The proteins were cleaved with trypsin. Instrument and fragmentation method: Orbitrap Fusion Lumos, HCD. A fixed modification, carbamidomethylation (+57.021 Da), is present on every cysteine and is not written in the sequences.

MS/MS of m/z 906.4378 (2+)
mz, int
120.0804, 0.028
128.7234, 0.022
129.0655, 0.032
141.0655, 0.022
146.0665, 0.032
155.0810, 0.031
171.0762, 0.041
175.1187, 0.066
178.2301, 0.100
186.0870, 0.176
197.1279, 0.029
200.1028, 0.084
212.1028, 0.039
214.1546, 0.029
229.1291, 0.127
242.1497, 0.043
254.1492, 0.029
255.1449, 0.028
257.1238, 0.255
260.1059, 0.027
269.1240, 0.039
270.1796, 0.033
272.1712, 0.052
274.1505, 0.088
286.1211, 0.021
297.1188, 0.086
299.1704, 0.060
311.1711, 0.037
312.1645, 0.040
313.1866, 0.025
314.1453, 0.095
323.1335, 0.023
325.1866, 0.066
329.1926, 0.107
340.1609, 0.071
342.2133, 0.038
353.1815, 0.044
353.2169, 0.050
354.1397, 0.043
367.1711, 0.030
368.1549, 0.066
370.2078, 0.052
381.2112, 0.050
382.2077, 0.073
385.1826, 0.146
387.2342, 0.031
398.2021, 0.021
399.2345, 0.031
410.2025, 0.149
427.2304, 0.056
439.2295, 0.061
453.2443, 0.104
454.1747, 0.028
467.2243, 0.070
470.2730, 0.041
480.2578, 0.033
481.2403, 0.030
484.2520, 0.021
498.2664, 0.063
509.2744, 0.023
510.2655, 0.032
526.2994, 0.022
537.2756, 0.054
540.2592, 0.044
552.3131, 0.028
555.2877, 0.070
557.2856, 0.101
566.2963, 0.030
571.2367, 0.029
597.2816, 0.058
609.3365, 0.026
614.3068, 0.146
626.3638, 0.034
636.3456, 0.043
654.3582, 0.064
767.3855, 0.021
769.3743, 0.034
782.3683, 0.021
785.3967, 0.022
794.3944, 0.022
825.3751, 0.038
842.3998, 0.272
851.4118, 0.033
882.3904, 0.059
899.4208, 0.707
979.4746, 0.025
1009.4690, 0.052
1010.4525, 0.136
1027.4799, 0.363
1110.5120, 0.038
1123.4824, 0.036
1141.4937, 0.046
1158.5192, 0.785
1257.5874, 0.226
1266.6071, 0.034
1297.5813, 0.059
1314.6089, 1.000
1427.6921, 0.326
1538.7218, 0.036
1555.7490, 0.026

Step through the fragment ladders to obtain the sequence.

From precursor m/z 906.4378 and charge 2+, the neutral mass comes to 1810.861 Da.

y ladder from the C-terminus, baseline water + proton = 19.018:
y1 175.1187: +156.1009 = R
y2 272.1712: +97.0525 = P
y3 329.1926: +57.0214 = G
y5 557.2856: +228.0930 = a gap (could be D + L/I, or E + V, or M + P, or N + N, in either order)
y6 614.3068: +57.0212 = G
y8 842.3998: +228.0930 = a gap (could be D + L/I, or E + V, or M + P, or N + N, in either order)
y9 899.4208: +57.0210 = G
y10 1027.4799: +128.0591 = Q
y11 1158.5192: +131.0393 = M
y12 1257.5874: +99.0682 = V
y13 1314.6089: +57.0215 = G
y14 1427.6921: +113.0832 = L/I
y15 1555.7490: +128.0569 = Q
MH+ exceeds the last y ion by 256.12, corresponding to tentatively Q + Q

b series, reading in from the N-terminus, initial value a proton (1.007):
b? 129.0655: +128.0582 = a gap (could be Q, or A + G, in either order)
b? 186.0870: +57.0215 = G
b? 257.1238: +71.0368 = A
b? 385.1826: +128.0588 = Q
b? 498.2664: +113.0838 = L/I
b? 555.2877: +57.0213 = G
b? 654.3582: +99.0705 = V
b? 785.3967: +131.0385 = M

Sequence with mass gaps: [128.0582 Da]GAQLGVMQG[228.0930 Da]G[228.0930 Da]GPR. Any L could be I.

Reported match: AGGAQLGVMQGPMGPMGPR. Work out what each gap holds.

Gap 128.0582 -> AG (128.059)
Gap 228.0930 -> PM (228.093)
Gap 228.0930 -> PM (228.093)
Total: 1810.864 Da calculated, 1810.861 Da from the precursor.

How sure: 99%
Peak annotations: 129.0655 is b2, 155.0810 is internal GP, 175.1187 is y1, 186.0870 is b3, 200.1028 is internal AQ, 214.1546 is internal QL-CO, 229.1291 is a4, 242.1497 is internal QL, 255.1449 is y2-NH3, 257.1238 is b4, 260.1059 is internal MQ, 270.1796 is internal LGV, 272.1712 is y2, 286.1211 is internal GPM, 299.1704 is internal QLG, 312.1645 is y3-NH3, 313.1866 is internal AQL, 314.1453 is internal GGAQ, 329.1926 is y3, 367.1711 is b5-H2O, 368.1549 is b5-NH3, 370.2078 is internal GAQL, 385.1826 is b5, 470.2730 is a6, 480.2578 is b6-H2O, 481.2403 is b6-NH3, 498.2664 is b6, 537.2756 is b7-H2O, 540.2592 is y5-NH3, 555.2877 is b7, 557.2856 is y5, 571.2367 is internal PMGPMG, 597.2816 is y6-NH3, 614.3068 is y6, 626.3638 is a8, 636.3456 is b8-H2O, 654.3582 is b8, 767.3855 is b9-H2O, 785.3967 is b9, 825.3751 is y8-NH3, 842.3998 is y8, 882.3904 is y9-NH3, 899.4208 is y9, 1010.4525 is y10-NH3, 1027.4799 is y10, 1141.4937 is y11-NH3, 1158.5192 is y11, 1257.5874 is y12, 1297.5813 is y13-NH3, 1314.6089 is y13, 1427.6921 is y14, 1538.7218 is y15-NH3, 1555.7490 is y15